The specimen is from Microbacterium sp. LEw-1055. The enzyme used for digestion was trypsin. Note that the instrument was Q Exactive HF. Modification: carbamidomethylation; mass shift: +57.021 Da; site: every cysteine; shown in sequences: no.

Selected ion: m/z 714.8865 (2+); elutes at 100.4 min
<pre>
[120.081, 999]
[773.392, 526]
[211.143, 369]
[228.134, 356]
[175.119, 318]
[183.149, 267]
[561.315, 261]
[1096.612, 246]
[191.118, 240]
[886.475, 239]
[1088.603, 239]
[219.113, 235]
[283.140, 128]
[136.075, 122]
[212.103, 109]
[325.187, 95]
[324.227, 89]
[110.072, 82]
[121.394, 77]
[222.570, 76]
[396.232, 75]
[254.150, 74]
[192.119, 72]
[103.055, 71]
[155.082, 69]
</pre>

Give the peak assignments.
175.12 = y1 +R; 561.32 = y4 +TVW; 773.39 = y6 +PD; 886.48 = y7 +L; 1096.61 = y9 +PL; 219.11 = b2 +FA; 191.12 = a2; 183.15 = internal PL-CO; 211.14 = internal PL; 212.10 = internal NP; 283.14 = internal ANP; 324.23 = internal PLL; 325.19 = internal NPL; 120.08 = imm F

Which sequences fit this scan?
FANPLLPDTVWR [confident]

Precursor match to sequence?
The computed m/z is 714.8853; the error is therefore +1.6 ppm.

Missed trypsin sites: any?
None present.